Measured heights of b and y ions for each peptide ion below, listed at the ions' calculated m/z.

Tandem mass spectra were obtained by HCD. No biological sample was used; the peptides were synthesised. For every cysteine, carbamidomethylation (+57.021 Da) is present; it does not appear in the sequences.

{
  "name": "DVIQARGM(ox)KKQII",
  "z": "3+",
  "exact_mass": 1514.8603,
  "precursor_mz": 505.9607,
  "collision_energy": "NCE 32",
  "productMz": [132.102,215.103,245.186,328.187,373.245,417.249,495.300,501.340,530.818,594.848,636.348,651.390,692.890],
  "int": [100,410,50,40,30,10,30,30,260,609,20,999,20],
  "annotation": ["y1+","b2+","y2+","b3+","y3+","y7++","y8++","y4+","y9++","y10++","b11++","y11++","b12++"]
}

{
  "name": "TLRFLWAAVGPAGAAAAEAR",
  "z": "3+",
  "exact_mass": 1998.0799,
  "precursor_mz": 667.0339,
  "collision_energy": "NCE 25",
  "productMz": [175.119,215.139,246.156,294.659,375.199,442.733,444.758,446.236,471.244,480.277,517.273,520.778,529.811,558.322,588.310,591.815,606.848,631.393,642.367,659.347,670.877,706.396,716.369,741.914,777.433,787.406,817.472,884.458,888.509,941.480,959.546,1040.548,1058.615,1111.585,1115.636,1340.747],
  "int": [30,10,60,10,50,999,130,110,639,250,240,120,90,130,320,20,50,40,50,190,50,40,549,30,20,150,80,799,130,619,579,70,619,20,609,20],
  "annotation": ["y1+","b2+","y2+","y6++","y3+","y10++","b7++","y4+","y11++","b8++","y5+","y12++","b9++","b10++","y6+","y14++","b11++","b5+","b12++","y7+","b13++","b14++","y8+","b15++","b16++","y9+","b6+","y10+","b7+","y11+","b8+","y12+","b9+","y13+","b10+","b13+"]
}

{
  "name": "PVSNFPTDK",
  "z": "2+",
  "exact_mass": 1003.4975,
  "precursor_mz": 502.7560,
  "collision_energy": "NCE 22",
  "productMz": [147.113,197.128,284.160,398.203,454.230,460.240,545.272,607.309,721.352,808.384,858.399,907.452],
  "int": [71,380,48,48,48,119,71,48,71,999,71,190],
  "annotation": ["y1+","b2+","b3+","b4+","y8++","y4+","b5+","y5+","y6+","y7+","b8+","y8+"]
}

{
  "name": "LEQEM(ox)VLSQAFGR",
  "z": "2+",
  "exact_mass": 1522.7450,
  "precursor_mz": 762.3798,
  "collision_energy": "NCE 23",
  "productMz": [175.119,232.140,243.134,333.172,371.193,379.209,450.246,578.305,641.316,665.337,746.339,778.421,859.423,1024.524,1074.514,1145.551,1153.567],
  "int": [250,666,416,500,250,500,500,250,999,999,500,916,500,833,166,250,416],
  "annotation": ["y1+","y2+","b2+","y6++","b3+","y3+","y4+","y5+","y11++","y6+","b6+","y7+","b7+","y9+","b9+","b10+","y10+"]
}

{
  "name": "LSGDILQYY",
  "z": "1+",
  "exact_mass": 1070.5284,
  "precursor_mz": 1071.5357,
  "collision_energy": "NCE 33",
  "productMz": [182.081,201.123,258.145,345.145,373.172,473.203,486.256,599.340,727.398,890.462],
  "int": [220,130,60,140,999,70,769,190,130,50],
  "annotation": ["y1+","b2+","b3+","y2+","b4+","y3+","b5+","b6+","b7+","b8+"]
}

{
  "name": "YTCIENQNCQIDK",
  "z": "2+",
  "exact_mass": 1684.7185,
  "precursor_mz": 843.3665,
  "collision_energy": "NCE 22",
  "productMz": [147.113,262.140,265.118,375.224,425.149,503.282,510.232,538.233,663.313,667.276,711.311,761.835,777.356,905.415,909.377,1019.457,1148.500,1261.584,1421.615,1424.593,1539.620],
  "int": [143,428,143,143,357,143,71,214,214,214,999,214,428,214,143,571,856,357,214,143,71],
  "annotation": ["y1+","y2+","b2+","y3+","b3+","y4+","y8++","b4+","y5+","b5+","y11++","y12++","y6+","y7+","b7+","y8+","y9+","y10+","y11+","b11+","b12+"]
}

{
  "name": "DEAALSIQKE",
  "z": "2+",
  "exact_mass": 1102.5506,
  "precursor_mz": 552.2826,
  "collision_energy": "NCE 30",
  "productMz": [148.060,245.077,276.155,316.114,359.211,387.151,404.214,494.769,500.235,517.298,604.330,717.414,788.451,859.488],
  "int": [859,999,330,789,30,350,180,50,90,140,549,400,390,380],
  "annotation": ["y1+","b2+","y2+","b3+","y6++","b4+","y3+","y9++","b5+","y4+","y5+","y6+","y7+","y8+"]
}

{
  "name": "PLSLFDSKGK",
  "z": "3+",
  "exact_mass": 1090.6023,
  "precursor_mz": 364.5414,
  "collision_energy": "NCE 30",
  "productMz": [147.113,204.134,210.134,211.144,298.176,332.229,341.182,411.260,419.261,534.288,681.357,794.441,881.473],
  "int": [320,849,999,609,919,390,80,310,909,889,939,190,300],
  "annotation": ["y1+","y2+","y4++","b2+","b3+","y3+","y6++","b4+","y4+","y5+","y6+","y7+","y8+"]
}

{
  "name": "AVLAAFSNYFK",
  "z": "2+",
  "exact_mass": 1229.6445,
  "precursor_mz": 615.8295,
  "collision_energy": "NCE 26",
  "productMz": [147.113,171.113,284.197,294.181,355.234,426.271,438.716,457.245,474.235,530.777,571.287,573.340,658.320,660.372,805.388,876.425,937.478,947.462,1060.546],
  "int": [40,440,470,50,250,120,20,30,10,280,60,30,260,10,629,999,20,899,659],
  "annotation": ["y1+","b2+","b3+","y2+","b4+","b5+","y7++","y3+","y8++","y9++","y4+","b6+","y5+","b7+","y6+","y7+","b9+","y8+","y9+"]
}

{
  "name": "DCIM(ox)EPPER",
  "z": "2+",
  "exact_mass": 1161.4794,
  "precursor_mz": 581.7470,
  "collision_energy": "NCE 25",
  "productMz": [175.119,276.065,387.676,389.149,401.214,444.218,498.267,524.234,536.184,627.310,665.227,762.280,774.345,887.429,988.375],
  "int": [90,569,40,240,70,340,999,70,200,420,200,10,799,400,20],
  "annotation": ["y1+","b2+","y6++","b3+","y3+","y7++","y4+","y8++","b4+","y5+","b5+","b6+","y6+","y7+","b8+"]
}

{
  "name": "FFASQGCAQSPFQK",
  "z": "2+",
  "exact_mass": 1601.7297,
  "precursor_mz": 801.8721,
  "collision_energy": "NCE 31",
  "productMz": [147.113,275.171,295.144,366.181,422.240,453.213,519.293,581.272,606.325,619.285,734.383,805.420,965.451,1022.472,1150.531,1237.563,1308.600],
  "int": [150,150,929,310,110,70,999,30,619,100,160,310,240,899,180,589,340],
  "annotation": ["y1+","y2+","b2+","b3+","y3+","b4+","y4+","b5+","y5+","y11++","y6+","y7+","y8+","y9+","y10+","y11+","y12+"]
}

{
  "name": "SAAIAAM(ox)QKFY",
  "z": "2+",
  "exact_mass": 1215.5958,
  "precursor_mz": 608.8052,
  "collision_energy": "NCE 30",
  "productMz": [159.076,182.081,230.114,329.150,343.198,414.235,437.710,457.245,485.272,494.252,585.303,732.339,760.366,803.376,874.413,888.461,987.497,1035.529,1058.534],
  "int": [490,190,999,150,230,70,50,140,50,50,70,120,50,310,569,50,130,80,110],
  "annotation": ["b2+","y1+","b3+","y2+","b4+","b5+","y7++","y3+","b6+","y8++","y4+","y5+","b8+","y6+","y7+","b9+","y8+","b10+","y9+"]
}

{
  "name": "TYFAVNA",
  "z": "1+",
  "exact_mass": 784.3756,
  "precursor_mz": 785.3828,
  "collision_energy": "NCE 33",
  "productMz": [204.098,265.118,303.166,412.187,483.224,582.292],
  "int": [210,999,80,919,430,70],
  "annotation": ["y2+","b2+","y3+","b3+","b4+","b5+"]
}